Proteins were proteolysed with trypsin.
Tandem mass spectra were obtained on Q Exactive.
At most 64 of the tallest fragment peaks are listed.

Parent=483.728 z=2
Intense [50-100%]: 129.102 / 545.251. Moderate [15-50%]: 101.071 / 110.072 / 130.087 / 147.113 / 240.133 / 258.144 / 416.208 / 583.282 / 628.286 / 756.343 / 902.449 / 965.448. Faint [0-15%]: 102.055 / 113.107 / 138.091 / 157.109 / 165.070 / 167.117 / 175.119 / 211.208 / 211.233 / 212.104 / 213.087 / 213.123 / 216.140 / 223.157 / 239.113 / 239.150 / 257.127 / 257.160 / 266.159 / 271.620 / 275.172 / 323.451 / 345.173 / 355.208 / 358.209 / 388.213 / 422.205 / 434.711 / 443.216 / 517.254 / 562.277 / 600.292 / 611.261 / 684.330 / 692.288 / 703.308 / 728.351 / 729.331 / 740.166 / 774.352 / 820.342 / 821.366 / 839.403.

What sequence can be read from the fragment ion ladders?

A precursor at m/z 483.728 with charge 2+ means a neutral mass of 965.441 Da.

y ladder as read from the C-terminus, with water plus a proton (19.018) as the base:
y1 147.113: +128.095 = K
y2 275.172: +128.059 = Q
y3 422.205: +147.033 = M(+15.99)
Interval from the last y ion to the full peptide (MH+): 544.24 = residues not identified by this step

Start at 1.007 (a proton) and follow the b series from the N-terminus:
b ion 345.173: +344.166 = residues not identified by this step
b ion 416.208: +71.035 = A
b ion 545.251: +129.043 = E
b ion 692.288: +147.037 = M(+15.99)
b ion 820.342: +128.054 = Q
From the last b ion to the whole peptide (MH+, less water): 128.10 = K

These singly charged ions give only part of the sequence: [344.166]AEM(+15.99)QK.

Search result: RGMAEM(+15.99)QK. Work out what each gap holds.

Gap 344.166 -> RGM (344.163)
Peptide mass: 965.442 Da (calculated).

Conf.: 99%
Peak labels:
ion	m/z
immonium Q	101.07
immonium E	102.06
y1-H2O	129.10
y1-NH3	130.09
y1	147.11
y2-H2O	257.16
y2-NH3	258.14
y2	275.17
b3	345.17
y3-CH4SO	358.21
a4	388.21
b4	416.21
y3	422.21
a5	517.25
b5	545.25
b6-CH4SO	628.29
b6	692.29
b7-CH4SO	756.34
b7	820.34